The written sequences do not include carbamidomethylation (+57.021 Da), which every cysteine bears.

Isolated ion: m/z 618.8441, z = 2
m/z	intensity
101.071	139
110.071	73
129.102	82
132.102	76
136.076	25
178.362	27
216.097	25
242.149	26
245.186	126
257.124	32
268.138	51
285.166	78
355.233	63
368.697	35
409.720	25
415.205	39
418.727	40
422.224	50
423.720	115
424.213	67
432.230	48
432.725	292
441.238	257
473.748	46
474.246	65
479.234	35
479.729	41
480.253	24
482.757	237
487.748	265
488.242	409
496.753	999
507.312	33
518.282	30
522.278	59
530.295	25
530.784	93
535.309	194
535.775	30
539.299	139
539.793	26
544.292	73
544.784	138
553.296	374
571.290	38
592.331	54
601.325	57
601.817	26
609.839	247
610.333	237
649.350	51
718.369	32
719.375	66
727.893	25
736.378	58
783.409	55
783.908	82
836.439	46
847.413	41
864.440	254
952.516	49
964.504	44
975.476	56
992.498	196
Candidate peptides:
* QRHLGGSQQLL: 0.99
Modified residues: none
Chemical formula: C52H89N19O16
Monoisotopic mass: 1235.6735 Da
Backbone bonds with an ion: 9 of 10
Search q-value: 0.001
Precursor neutral mass: 1235.674 Da
Specificity: one end was not made by the enzyme
Order not shown by the fragments: Q1-R2
Ions assigned: 496.75 b9²⁺; 488.24 b9-NH3²⁺; 553.30 b10²⁺; 432.73 b8²⁺; 487.75 b9-H2O²⁺; 864.44 b8; 609.84 precursor-H2O²⁺; 610.33 precursor-NH3²⁺; 992.50 b9; 535.31 b4; 101.07 a1; 544.78 b10-NH3²⁺; 245.19 y2; 423.72 b8-H2O²⁺; 285.17 b2; 132.10 y1; 544.29 b10-H2O²⁺; 110.07 immonium H; 424.21 b8-NH3²⁺; 355.23 y3-H2O; 736.38 b7; 975.48 b9-NH3; 592.33 b5; 268.14 b2-NH3; 649.35 b6; 422.22 b3; 952.52 y9; 964.50 a9; 847.41 b8-NH3; 368.70 b7²⁺; 507.31 a4; 718.37 b7-H2O; 257.12 internal-QQ; 518.28 b4-NH3; 242.15 internal-QL; 216.10 internal-SQ

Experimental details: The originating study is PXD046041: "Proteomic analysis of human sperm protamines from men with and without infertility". Sample source (organism): Homo sapiens. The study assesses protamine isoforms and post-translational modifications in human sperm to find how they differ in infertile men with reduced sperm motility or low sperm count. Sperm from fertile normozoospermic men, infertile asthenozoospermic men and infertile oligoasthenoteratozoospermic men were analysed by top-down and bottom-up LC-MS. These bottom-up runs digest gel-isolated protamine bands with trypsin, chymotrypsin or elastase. Hypotonic sperm lysis, reduction/alkylation, HCl acid extraction and TCA precipitation of protamines; SDS-PAGE protamine 1/2 bands digested with trypsin, chymotrypsin or elastase; nanoLC C18 30 min gradient, Orbitrap Fusion Lumos data-dependent MS/MS. Conditions of this sample: material: sperm; extract: acid-extracted protamines, gel bands of protamine 1 and 2. Digestion: chymotrypsin. Data acquired on Orbitrap Fusion Lumos.